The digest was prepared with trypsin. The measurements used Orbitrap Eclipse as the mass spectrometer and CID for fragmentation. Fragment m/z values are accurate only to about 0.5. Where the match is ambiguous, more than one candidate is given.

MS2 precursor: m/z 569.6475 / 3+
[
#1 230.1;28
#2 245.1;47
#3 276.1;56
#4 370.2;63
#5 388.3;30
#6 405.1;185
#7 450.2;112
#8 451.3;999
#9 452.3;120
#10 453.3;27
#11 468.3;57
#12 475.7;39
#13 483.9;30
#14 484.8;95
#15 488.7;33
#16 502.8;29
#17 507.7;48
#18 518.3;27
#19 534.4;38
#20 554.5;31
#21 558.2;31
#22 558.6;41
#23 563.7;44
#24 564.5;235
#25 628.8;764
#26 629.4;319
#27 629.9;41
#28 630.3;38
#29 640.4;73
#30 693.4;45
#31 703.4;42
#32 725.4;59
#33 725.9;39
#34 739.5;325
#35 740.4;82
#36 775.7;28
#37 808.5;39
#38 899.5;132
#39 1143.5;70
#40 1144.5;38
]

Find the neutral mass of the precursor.
Neutral mass: 1705.921 Da; formula: (m/z − 1.00728) × 3.

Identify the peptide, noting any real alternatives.
(+304.21)-YTAVC(+57.02)DELK(+304.21)
Probability: 99%
Other contenders: none close

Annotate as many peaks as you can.
451.3 is y1, 628.8 is b8++, 739.5 is b4, 564.5 is y2, 405.1 is y4++, 899.5 is b5, 452.3 is y1 M+1, 450.2 is b5++, 484.8 is y5++, 740.4 is b4 M+1, 640.4 is b3, 1143.5 is b7, 370.2 is b4++, 468.3 is b1, 507.7 is b6++, 693.4 is y3, 808.5 is y4, 534.4 is y6++, 1144.5 is b7 M+1

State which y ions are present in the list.
y1, y2, y3, y4, y5 and y6.

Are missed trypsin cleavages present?
It has none.

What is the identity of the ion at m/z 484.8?
The ion observed at m/z 484.8 is y5++. It represents the last 5 residues (CDELK), charge 2+.